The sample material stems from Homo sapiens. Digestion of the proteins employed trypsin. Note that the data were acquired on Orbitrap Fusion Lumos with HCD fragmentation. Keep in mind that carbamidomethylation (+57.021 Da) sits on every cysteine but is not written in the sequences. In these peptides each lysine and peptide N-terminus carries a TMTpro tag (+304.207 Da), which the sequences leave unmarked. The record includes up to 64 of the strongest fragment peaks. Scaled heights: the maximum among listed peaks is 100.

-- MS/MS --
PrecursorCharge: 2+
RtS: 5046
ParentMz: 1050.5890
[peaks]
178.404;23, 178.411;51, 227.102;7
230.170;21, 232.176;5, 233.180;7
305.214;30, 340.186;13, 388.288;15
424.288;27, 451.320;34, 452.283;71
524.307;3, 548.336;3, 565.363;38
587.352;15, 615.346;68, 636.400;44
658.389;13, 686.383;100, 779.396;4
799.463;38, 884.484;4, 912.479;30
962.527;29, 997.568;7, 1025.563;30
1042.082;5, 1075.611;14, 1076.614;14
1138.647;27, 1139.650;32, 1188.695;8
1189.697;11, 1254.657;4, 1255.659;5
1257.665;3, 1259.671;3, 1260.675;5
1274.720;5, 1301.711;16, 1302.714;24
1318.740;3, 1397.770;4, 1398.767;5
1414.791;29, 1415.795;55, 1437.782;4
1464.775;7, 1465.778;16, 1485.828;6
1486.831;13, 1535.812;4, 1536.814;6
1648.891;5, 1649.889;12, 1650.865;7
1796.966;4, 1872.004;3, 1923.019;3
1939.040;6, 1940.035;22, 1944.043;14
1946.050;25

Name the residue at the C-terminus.
Lysine, symbol K.

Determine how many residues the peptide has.
The peptide is 12 residues long.

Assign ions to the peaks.
686.383  b3
452.283  b1
615.346  b2
636.400  y3
799.463  y4
565.363  y2
451.320  y1
1139.650  b7 isotope
1025.563  b6
912.479  b5
305.214  cleaved tag
962.527  y5
1414.791  y9
424.288  a1
1138.647  b7
1302.714  b8 isotope
1301.711  b8
587.352  a2
1076.614  y6 isotope
1075.611  y6
340.186  int PEL
658.389  a3
1189.697  y7 isotope
1188.695  y7
227.102  int PE
1464.775  b9
997.568  a6
1485.828  y10
1536.814  b10 isotope
1398.767  y9-17 isotope
1042.082  parent-17^2
1648.891  y11
884.484  a5
1535.812  b10
1397.770  y9-17
779.396  int PELLYY
548.336  y2-17

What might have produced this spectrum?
{"FYAPELLYYANK": "99%"}

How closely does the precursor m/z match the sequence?
Theory gives m/z 1050.5867; the error is then +2.2 ppm.

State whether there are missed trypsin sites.
It has none.

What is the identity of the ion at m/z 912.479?
m/z 912.479 corresponds to b5, i.e. the first 5 residues (FYAPE), charge 1+.

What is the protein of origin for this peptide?
Albumin (ALB, P02769, Bos taurus), residues 172 to 183.